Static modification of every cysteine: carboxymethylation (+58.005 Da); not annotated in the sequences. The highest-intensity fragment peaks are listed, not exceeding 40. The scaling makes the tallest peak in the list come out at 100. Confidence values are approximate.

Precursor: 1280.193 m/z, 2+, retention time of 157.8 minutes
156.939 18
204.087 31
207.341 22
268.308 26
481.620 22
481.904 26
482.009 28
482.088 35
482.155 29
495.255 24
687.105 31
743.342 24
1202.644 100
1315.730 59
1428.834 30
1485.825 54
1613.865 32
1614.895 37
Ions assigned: y11 1202.644 | y12 1315.730 | y13 1428.834 | y14 1485.825 | y15 1613.865
ID: YATQLQQIQGLIGGLETQLSELR (confidence 30%) / YATQLQQIQGLIGSIEAQLSELR (confidence 30%)
More than one peptide fits the precursor and some of the fragments.
Precursor neutral mass: 2558.371 Da

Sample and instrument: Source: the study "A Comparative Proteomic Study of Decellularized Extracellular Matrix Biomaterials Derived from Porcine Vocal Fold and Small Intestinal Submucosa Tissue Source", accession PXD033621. Source organism: Sus scrofa. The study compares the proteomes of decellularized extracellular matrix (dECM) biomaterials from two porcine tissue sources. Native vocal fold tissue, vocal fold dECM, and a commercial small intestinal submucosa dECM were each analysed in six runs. Conditions of this sample: material: vocal fold; treatment: decellularized. Enzymatic digestion was performed using trypsin. Data were collected on Orbitrap Fusion.